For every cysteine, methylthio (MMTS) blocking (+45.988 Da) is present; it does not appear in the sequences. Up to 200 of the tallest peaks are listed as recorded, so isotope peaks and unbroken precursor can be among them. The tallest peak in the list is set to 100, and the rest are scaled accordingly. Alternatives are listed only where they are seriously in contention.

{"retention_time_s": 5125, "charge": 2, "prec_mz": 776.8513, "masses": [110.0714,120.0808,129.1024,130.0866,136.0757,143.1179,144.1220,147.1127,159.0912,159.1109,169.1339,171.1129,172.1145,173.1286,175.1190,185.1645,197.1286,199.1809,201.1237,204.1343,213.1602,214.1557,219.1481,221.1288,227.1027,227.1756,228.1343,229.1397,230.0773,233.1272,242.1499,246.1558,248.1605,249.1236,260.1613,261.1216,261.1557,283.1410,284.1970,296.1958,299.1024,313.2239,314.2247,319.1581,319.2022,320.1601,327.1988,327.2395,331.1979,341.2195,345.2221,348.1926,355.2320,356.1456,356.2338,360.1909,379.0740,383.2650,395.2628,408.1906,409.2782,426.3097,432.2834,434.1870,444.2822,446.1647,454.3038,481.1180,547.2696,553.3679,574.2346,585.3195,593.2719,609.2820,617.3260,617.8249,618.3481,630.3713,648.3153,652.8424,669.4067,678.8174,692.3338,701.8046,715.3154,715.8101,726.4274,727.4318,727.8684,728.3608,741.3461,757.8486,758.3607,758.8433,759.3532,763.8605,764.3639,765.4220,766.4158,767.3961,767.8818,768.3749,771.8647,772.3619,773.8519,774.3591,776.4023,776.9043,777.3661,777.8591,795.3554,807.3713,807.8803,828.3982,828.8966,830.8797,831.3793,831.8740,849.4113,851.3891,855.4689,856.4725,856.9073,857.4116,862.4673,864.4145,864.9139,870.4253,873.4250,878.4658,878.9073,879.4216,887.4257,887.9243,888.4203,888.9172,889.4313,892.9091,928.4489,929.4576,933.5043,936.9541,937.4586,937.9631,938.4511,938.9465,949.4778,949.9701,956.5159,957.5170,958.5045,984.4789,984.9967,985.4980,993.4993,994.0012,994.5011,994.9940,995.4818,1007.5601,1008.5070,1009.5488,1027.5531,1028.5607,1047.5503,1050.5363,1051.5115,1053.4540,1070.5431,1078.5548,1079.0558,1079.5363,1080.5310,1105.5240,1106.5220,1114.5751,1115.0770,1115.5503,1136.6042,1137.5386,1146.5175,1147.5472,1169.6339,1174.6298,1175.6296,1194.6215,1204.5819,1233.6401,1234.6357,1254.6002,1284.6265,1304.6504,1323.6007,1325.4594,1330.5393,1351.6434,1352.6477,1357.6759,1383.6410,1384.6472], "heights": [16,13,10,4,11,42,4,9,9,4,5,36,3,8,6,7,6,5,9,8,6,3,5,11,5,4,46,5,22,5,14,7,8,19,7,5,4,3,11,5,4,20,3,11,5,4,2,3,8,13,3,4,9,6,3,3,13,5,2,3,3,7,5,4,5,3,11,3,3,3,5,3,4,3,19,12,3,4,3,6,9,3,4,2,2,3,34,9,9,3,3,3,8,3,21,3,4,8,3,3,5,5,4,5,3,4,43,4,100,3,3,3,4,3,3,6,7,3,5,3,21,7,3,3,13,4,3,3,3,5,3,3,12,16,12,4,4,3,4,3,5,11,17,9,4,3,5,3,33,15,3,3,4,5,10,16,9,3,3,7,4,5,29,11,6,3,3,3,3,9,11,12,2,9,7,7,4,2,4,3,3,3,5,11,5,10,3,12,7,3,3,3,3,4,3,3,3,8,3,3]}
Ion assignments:
120.0808  imm. F
175.1190  y1
230.0773  b2
246.1558  y2
284.1970  LVA internal
320.1601  FAT internal
345.2221  y3
379.0740  b3
669.4067  y6
726.4274  y7
727.4318  y7 13C
855.4689  y8
856.4725  y8 13C
956.5159  y9
957.5170  y9 13C
1009.5488  y10-H2O
1027.5531  y10
1028.5607  y10 13C
1174.6298  y11
1175.6296  y11 13C
Suggested sequence: DNCFATEGPNLVAR
Posterior probability: 0.99
Molecular formula: C64H101N19O22S2
Calculated monoisotopic mass: 1551.6810 Da
Mass error: +4.5 ppm
Share of listed intensity explained: 18%
Backbone bonds with an ion: 10 of 13
Protein's organism: Rattus norvegicus
Neutral mass: 1551.688 Da
Residues the ladder does not order: D1-N2, P9-L11

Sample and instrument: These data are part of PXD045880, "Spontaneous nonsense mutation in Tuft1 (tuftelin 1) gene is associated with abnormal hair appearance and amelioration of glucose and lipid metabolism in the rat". The sample under study is from Rattus norvegicus. Recorded for this sample: strain: BXH6 recombinant inbred; material: liver; genotype: wild type. The digestion used trypsin. Tandem mass spectra were obtained on Orbitrap Exploris 480 by means of HCD fragmentation.